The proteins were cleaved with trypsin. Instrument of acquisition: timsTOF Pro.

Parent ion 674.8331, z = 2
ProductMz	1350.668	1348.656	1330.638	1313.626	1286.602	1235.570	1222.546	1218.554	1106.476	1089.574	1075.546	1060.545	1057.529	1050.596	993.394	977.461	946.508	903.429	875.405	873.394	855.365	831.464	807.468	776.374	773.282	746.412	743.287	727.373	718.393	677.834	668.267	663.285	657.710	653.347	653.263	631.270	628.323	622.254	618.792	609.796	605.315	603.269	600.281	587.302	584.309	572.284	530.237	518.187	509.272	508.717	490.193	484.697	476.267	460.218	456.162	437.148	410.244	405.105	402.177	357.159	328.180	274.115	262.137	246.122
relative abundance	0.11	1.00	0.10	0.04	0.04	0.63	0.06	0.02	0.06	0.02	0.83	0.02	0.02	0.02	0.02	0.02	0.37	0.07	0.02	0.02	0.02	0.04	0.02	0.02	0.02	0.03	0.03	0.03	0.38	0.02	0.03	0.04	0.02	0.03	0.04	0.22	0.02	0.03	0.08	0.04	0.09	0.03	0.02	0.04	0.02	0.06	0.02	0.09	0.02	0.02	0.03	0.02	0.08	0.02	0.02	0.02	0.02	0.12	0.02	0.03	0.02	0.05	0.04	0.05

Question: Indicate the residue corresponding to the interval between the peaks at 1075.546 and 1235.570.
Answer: The separation is 160.024, consistent with cysteine (C) with carbamidomethylation at residue mass 160.031.

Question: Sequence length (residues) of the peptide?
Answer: 11 residues.

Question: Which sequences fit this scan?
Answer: IC[Carbamidomethyl]EDILETLDK [99%]

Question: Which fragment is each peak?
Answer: 246.122 (a2); 262.137 (y2); 405.105 (internal C[Carbamidomethyl]ED); 476.267 (y4); 490.193 (a4); 518.187 (b4); 587.302 (y5-H2O); 605.315 (y5); 631.270 (b5); 718.393 (y6); 873.394 (b7); 946.508 (y8); 1057.529 (y9-H2O); 1075.546 (y9); 1218.554 (y10-NH3); 1235.570 (y10); 1348.656 (precursor)

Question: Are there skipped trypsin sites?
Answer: Missed cleavages: none.

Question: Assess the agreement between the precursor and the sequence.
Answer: Referenced to the computed m/z of 674.8369, the error is -5.6 ppm.

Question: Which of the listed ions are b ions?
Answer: b4, b5 and b7.

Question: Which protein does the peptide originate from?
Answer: 14-3-3 domain-containing protein (PDIGIT_LOCUS12876, A0A9W4UN16), residues 95 to 105.